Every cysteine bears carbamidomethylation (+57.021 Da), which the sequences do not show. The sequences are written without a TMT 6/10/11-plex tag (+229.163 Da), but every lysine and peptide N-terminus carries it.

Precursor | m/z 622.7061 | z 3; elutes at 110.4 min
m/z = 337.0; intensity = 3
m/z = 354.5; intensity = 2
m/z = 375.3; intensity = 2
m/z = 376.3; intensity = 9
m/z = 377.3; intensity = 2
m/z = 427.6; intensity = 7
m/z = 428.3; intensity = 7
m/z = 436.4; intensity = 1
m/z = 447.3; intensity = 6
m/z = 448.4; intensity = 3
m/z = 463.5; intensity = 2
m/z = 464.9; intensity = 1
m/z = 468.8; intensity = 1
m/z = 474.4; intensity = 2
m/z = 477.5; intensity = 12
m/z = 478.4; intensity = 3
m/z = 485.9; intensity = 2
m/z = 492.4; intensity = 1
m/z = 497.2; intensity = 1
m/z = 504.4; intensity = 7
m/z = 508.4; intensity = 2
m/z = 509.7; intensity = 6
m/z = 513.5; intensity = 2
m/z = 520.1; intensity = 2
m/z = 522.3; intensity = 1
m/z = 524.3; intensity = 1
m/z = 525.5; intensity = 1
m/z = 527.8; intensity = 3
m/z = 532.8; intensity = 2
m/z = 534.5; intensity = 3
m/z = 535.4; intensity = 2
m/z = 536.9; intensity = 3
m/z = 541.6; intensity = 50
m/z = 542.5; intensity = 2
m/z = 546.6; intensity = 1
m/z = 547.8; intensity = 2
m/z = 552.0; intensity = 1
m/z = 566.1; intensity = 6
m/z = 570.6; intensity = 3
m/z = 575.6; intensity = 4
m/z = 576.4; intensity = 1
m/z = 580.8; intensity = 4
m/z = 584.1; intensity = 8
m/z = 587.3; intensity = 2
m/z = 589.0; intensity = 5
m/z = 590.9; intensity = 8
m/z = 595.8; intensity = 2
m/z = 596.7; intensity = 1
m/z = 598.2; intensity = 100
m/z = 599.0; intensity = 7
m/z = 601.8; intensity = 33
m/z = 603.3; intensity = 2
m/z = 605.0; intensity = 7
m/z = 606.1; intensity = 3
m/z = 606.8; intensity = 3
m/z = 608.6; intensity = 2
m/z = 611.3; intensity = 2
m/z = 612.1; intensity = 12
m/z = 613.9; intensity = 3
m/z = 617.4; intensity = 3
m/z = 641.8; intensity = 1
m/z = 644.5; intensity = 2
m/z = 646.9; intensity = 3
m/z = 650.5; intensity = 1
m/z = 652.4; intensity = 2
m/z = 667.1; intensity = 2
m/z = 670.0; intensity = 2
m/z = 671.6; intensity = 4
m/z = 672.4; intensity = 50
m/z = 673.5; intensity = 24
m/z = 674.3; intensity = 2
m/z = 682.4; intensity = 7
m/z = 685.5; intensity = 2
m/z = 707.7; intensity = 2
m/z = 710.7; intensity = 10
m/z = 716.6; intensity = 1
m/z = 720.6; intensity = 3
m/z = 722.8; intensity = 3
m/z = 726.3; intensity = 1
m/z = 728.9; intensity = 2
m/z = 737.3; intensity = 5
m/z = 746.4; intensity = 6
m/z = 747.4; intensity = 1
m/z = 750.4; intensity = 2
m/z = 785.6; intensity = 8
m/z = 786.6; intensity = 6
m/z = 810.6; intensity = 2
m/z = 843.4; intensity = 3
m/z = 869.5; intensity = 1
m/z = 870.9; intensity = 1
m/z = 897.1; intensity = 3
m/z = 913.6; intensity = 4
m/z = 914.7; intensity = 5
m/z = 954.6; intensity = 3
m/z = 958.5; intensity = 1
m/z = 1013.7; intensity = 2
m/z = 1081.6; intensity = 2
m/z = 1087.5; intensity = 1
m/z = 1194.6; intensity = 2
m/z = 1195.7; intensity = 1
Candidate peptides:
1) LAVGHM(+15.99)VQLPAGAK	confident
Modifications: oxidation on M6
Elemental formula: C78[13C]8H146N20[15N]2O21S
Monoisotopic mass: 1865.0963 Da
Precursor error: +0.1 ppm
Backbone bonds with an ion: 7 of 13
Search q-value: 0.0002
Source protein: Lanosterol 14-alpha demethylase (Cyp51a1, Q8K0C4)
Species: Mus musculus
Order not fixed by the main ion series: L1-V3, G4-V7, P10-A11
Ion assignments: [(376.3, "y1"), (447.3, "y2"), (504.4, "y3"), (672.4, "y5"), (785.6, "y6"), (913.6, "y7"), (513.5, "b3"), (477.5, "b7^2"), (541.6, "b8^2"), (598.2, "b9^2"), (710.7, "b12^2"), (377.3, "y1 iso1"), (673.5, "y5 iso1")]

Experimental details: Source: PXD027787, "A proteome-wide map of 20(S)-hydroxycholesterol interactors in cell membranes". Species sampled: Mus musculus. Conditions of this sample: strain: NIH3T3; material: cell lysate; extract: biotinylated 20(S)-hydroxycholesterol probe pulldown; method: TMT6plex labelling, real-time search. The peptides come from proteins digested with trypsin. Ion dissociation was performed by CID. Fragment tolerance: 0.5 m/z.